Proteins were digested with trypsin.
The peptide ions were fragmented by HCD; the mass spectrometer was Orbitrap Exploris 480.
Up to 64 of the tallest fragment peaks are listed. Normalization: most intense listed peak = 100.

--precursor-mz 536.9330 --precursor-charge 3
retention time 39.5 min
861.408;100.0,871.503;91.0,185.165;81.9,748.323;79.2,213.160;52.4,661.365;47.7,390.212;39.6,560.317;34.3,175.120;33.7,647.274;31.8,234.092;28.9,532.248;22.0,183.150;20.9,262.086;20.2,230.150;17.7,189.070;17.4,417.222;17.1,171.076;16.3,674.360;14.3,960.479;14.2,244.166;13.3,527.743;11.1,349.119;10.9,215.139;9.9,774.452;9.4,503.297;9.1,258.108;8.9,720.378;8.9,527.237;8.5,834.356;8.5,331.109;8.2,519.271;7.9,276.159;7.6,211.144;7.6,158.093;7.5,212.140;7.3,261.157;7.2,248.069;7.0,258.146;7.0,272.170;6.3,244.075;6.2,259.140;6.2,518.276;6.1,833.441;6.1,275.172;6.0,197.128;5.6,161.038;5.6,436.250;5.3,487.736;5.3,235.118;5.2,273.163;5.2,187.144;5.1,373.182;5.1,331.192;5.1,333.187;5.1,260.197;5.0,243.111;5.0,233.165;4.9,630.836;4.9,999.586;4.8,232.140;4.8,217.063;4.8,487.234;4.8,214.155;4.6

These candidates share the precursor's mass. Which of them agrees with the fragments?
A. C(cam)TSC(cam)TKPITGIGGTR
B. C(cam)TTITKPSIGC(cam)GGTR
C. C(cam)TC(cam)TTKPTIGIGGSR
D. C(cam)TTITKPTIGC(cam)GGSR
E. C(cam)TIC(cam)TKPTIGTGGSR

Answer A: C(cam)TSC(cam)TKPITGIGGTR. b and y ion matches: 14 for A, 5 for B, 4 for C, 3 for D and 4 for E.

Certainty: 0.99
Peak annotations: 175.12 = y1, 333.19 = y3, 390.21 = y4, 503.30 = y5, 560.32 = y6, 661.37 = y7, 774.45 = y8, 871.50 = y9, 436.25 = y9++, 999.59 = y10, 630.84 = y12++, 674.36 = y13++, 262.09 = b2, 349.12 = b3, 158.09 = y1-NH3, 259.14 = y2-NH3, 373.18 = y4-NH3, 244.08 = b2-H2O, 331.11 = b3-H2O, 234.09 = a2, 487.23 = int(C(cam)TKP)